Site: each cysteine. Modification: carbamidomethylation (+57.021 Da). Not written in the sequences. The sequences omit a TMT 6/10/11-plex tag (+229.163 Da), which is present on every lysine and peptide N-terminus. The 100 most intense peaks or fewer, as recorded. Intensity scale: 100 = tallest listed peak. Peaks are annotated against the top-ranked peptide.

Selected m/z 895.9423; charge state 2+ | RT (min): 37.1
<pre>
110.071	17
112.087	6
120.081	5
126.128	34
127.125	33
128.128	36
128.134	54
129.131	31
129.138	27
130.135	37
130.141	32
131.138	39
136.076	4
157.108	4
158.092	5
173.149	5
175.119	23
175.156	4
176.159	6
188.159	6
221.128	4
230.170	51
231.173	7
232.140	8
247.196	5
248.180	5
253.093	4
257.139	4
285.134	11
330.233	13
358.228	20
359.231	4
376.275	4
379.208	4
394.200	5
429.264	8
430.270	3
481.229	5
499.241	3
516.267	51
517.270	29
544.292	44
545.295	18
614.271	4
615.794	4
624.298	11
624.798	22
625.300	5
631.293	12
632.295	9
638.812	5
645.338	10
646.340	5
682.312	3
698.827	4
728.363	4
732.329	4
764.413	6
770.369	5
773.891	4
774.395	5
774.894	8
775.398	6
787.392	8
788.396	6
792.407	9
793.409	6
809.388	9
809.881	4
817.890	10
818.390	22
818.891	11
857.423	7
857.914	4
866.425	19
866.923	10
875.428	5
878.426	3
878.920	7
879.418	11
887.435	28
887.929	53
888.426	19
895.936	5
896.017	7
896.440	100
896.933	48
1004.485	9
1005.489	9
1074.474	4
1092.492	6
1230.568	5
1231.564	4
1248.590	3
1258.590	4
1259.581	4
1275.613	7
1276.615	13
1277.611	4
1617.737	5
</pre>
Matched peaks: 175.119 y1+ +R, 232.140 y2+ +G, 379.208 y3+ +F, 516.267 y4+ +H, 631.293 y5+ +D, 787.392 y6+ +R, 394.200 y6++, 624.298 y10++, 358.228 b1+ +Q, 429.264 b2+ +A, 544.292 b3+ +D, 645.338 b4+ +T, 792.407 b5+ +F, 1004.485 b7+ +PD, 1275.613 b9+ +RD, 157.108 y1-H2O+, 158.092 y1-NH3+, 499.241 y4-NH3+, 614.271 y5-NH3+, 770.369 y6-NH3+, 1230.568 y10-NH3+, 774.395 b5-H2O+, 1258.590 b9-NH3+, 330.233 a1+, 764.413 a5+, 895.936 precursor++, 253.093 DH internal, 257.139 HF-CO internal, 285.134 HF internal, 110.071 imm H, 112.087 imm R-NH3, 120.081 imm F, 230.170 cleaved tag, 126.128 reporter, 127.125 reporter, 128.128 reporter, 128.134 reporter, 129.131 reporter, 129.138 reporter, 130.135 reporter, 130.141 reporter, 131.138 reporter, 231.173 cleaved tag iso1, 359.231 b1+ iso1, 430.270 b2+ iso1, 517.270 y4+ iso1, 545.295 b3+ iso1, 632.295 y5+ iso1, 646.340 b4+ iso1, 788.396 y6+ iso1, 793.409 b5+ iso1, 1005.489 b7+ iso1, 1231.564 y10-NH3+ iso1
Candidate: QADTFPDRDHFGR
ID confidence: 0.99
Could also be: none found
Mods: only the fixed ones; Theoretical neutral mass: 1789.8699 Da; Mass error: +0.1 ppm; Intensity explained: 60%; Cleavages seen: 11 of 12; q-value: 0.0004; Taxon: Mus musculus; Precursor neutral mass: 1789.870 Da; Order taken from the database: P6-D7

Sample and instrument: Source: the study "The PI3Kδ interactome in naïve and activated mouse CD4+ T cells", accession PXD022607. The material is from Mus musculus. Proteins were proteolysed with trypsin. Acquisition: HCD on Q Exactive Plus.